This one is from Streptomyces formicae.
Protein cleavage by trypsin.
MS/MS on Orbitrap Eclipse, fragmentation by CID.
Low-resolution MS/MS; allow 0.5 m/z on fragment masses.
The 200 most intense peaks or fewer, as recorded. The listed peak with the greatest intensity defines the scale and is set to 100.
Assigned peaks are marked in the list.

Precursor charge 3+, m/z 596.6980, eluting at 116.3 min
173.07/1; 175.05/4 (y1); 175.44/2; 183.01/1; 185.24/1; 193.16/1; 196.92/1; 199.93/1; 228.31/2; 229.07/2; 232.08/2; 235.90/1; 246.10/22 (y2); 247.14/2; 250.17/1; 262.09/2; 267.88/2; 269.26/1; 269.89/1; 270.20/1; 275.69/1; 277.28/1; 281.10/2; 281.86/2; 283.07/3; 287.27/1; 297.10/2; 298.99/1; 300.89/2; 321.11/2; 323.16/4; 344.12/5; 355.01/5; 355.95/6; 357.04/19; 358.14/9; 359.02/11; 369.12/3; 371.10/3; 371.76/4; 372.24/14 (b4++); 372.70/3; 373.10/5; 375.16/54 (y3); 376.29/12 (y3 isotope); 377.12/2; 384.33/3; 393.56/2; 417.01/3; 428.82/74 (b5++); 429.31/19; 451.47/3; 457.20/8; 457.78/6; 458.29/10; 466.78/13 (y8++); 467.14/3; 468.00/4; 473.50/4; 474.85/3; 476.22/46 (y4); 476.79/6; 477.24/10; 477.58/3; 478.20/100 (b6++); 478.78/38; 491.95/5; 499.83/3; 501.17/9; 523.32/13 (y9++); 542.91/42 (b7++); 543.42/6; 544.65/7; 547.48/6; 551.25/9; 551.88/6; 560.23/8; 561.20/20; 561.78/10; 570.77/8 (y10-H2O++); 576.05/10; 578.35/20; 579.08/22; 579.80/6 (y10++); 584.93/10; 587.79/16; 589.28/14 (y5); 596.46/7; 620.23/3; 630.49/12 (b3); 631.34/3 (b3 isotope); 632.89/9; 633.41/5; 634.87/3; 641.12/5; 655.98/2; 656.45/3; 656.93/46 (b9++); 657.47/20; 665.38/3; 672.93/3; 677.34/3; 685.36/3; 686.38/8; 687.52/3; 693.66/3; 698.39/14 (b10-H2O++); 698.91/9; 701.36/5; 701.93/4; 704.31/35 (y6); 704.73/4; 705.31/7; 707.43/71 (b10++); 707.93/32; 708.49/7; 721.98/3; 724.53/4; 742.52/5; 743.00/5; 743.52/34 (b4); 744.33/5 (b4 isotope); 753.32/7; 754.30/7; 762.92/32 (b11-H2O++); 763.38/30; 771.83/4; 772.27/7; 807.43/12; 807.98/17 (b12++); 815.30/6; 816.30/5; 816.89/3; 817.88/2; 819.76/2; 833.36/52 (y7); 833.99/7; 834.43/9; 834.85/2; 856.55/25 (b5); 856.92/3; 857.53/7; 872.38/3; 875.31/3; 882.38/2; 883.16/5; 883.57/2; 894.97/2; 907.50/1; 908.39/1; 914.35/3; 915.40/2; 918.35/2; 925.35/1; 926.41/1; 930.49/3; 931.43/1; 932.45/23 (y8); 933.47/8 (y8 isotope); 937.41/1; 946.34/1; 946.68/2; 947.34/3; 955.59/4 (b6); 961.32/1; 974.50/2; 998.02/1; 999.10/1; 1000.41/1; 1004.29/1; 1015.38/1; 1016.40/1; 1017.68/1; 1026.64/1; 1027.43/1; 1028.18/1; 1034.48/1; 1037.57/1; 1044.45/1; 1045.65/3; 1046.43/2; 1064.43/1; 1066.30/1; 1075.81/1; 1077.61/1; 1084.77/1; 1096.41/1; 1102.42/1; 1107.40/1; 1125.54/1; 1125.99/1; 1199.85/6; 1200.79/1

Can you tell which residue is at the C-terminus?
R = arginine.

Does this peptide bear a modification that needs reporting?
Yes, it bears a TMTpro tag on the N-terminus.

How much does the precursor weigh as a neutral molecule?
Applying (m/z − 1.00728) × 3 yields 1787.072 Da.

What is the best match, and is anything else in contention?
(+304.21)-LVLLLVEDLTEAR (confidence 99%)

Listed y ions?
y1, y2, y3, y4, y5, y6, y7, y8, y9 and y10.

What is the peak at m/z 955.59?
At m/z 955.59: b6, corresponding to the first 6 residues (LVLLLV), charge 1+.